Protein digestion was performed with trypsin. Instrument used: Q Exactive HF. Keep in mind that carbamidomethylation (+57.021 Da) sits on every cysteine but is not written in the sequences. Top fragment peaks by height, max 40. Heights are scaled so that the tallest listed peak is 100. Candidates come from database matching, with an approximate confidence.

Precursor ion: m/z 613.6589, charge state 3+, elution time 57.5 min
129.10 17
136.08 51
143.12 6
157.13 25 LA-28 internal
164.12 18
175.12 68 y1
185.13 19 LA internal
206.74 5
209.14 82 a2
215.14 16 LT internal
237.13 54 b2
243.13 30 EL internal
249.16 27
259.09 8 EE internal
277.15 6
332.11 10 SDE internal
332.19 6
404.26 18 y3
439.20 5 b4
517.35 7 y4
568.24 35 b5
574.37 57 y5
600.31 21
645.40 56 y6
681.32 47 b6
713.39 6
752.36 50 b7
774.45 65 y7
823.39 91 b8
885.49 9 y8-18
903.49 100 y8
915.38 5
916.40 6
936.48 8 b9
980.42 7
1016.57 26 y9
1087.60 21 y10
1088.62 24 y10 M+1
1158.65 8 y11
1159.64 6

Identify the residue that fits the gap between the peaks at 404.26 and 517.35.
For a gap of 113.09, the match is leucine or isoleucine (L/I), with residue mass 113.08.

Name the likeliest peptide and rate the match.
HVSDELAAIEEAGLTKR (prob. 99%)